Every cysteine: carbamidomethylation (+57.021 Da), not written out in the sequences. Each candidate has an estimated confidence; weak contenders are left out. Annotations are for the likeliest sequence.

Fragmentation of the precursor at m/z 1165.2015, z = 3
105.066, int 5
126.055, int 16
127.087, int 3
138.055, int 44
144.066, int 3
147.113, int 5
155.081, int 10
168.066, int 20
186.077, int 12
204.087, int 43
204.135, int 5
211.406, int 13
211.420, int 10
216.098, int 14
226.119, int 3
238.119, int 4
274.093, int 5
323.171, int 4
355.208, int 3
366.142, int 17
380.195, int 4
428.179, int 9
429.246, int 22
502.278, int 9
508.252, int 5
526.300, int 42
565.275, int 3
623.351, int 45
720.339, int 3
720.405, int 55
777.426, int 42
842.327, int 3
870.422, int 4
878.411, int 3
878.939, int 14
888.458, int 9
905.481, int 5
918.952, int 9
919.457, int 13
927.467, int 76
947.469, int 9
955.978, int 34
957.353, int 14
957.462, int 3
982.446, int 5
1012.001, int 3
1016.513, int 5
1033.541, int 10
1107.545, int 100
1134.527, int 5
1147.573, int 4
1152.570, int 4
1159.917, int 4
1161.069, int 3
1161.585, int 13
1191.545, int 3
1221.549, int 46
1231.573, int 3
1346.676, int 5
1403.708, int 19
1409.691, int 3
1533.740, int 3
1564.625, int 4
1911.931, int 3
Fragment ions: y1 +K at 147.113 | y2 +G at 204.135 | y4 +PQ at 429.246 | y5 +P at 526.300 | y6 +P at 623.351 | y7 +P at 720.405 | y8 +G at 777.426 | y9 +Q at 905.481 | y10 +Q at 1033.541 | y11 +Q at 1161.585 | y13 +GQ at 1346.676 | y14 +G at 1403.708 | y17 2+ +PQQ at 878.939 | y18 2+ +P at 927.467 | y19 2+ +G at 955.978 | y23 2+ at 1161.069 | b2 +SQ at 216.098 | y9-NH3 at 888.458 | y10-NH3 at 1016.513 | y17-NH3 2+ at 870.422 | y18-NH3 2+ at 918.952 | y19-NH3 2+ at 947.469 | y23-NH3 2+ at 1152.570 | b16-H2O at 1564.625 | internal GP-CO at 127.087 | internal GP at 155.081 | internal QP at 226.119 | internal PPQ at 323.171 | internal QGPP at 380.195 | internal PSAGD at 428.179 | internal PQQGP at 508.252 | internal PPQQGG at 565.275 | y18-NH3 2+ isotope at 919.457
Candidates:
* SQPSAGDGNQDDGPQQGPPQQGGQQQQGPPPPQGK with an M+1 precursor [90%]
Chemical formula: C142H218N48O56 | Monoisotopic mass: 3491.5686 Da | Matched intensity: 55% | Cleavages seen: 17 of 34 | Residues whose order the peaks leave open: S1-Q2, P3-D12, G13-Q16, P19-Q21, G23-Q24, P32-Q33

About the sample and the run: Species sampled: Homo sapiens. Experimental condition: material: stimulated saliva; extract: LysC and trypsin digest; method: nano-LC C18 reversed phase, Q Exactive HF, top12 DDA HCD. The fragmentation method was HCD.